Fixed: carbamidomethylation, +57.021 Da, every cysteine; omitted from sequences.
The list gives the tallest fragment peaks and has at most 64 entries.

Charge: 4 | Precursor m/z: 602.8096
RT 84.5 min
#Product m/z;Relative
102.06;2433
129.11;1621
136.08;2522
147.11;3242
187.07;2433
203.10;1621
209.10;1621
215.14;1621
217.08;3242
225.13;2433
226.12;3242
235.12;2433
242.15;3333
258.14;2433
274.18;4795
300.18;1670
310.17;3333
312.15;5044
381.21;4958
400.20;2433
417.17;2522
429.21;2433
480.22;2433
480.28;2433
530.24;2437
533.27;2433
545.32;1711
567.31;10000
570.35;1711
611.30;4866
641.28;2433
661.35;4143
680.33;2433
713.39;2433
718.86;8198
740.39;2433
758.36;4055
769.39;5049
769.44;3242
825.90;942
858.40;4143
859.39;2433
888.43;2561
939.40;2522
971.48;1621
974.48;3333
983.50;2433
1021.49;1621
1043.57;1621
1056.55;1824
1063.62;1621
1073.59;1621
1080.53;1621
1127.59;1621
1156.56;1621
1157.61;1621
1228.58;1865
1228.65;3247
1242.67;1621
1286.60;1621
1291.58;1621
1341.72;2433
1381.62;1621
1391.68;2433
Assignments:
102.06  immonium E
136.08  immonium Y
147.11  y1
258.14  internal SVA
310.17  y2
312.15  b3-H2O
381.21  y3
480.28  y4
567.31  y5
611.30  b6-H2O
661.35  y11++
718.86  y12++
758.36  b7
769.39  y13++
974.48  y17-H2O++
983.50  y17++
1063.62  y9
Top hit: VTELGEELTDEERNLLSVAYK
Estimated confidence: 0.99
Monoisotopic mass: 2407.2118 Da | Error: -1.1 ppm | Intensity explained: 40% | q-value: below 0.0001

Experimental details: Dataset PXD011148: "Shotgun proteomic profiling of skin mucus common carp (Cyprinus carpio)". Sample species: Cyprinus carpio. Sample conditions: material: skin mucus; treatment: Ichthyophthirius multifiliis exposure by cohabitation; time: 1 day post-exposure; group: exposed 1 day. Digestion enzyme: trypsin. Source instrument: TripleTOF 5600.